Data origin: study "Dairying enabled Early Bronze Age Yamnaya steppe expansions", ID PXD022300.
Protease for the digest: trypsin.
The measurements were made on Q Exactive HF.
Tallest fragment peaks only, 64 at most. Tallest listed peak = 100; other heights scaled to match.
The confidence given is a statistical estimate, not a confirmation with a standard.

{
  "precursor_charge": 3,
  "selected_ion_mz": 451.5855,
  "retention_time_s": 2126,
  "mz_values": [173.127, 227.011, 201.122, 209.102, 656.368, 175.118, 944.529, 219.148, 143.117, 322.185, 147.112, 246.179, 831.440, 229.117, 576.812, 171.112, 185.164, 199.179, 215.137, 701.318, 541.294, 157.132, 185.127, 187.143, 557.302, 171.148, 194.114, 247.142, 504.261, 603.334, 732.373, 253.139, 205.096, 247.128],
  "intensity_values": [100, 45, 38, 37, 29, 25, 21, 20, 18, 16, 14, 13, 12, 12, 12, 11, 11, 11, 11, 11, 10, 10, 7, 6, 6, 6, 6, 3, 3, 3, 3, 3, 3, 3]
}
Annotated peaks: y1 +K = 147.112, y2 +V = 246.179, y4 +EE = 504.261, y5 +V = 603.334, y6 +E = 732.373, y7 +V = 831.440, y8 +L = 944.529, y9++ +H = 541.294, y10++ +A = 576.812, b2 +TV = 201.122, a2 = 173.127, int. VA-CO = 143.117, int. VA = 171.112, int. AH = 209.102, int. VE = 229.117, int. AHL = 322.185
Leading candidate: TVAHLVEVEEVK (confidence 0.99)
Precursor error: -0.0 ppm | Matched intensity: 60% | Cleavages seen: 9 of 11 | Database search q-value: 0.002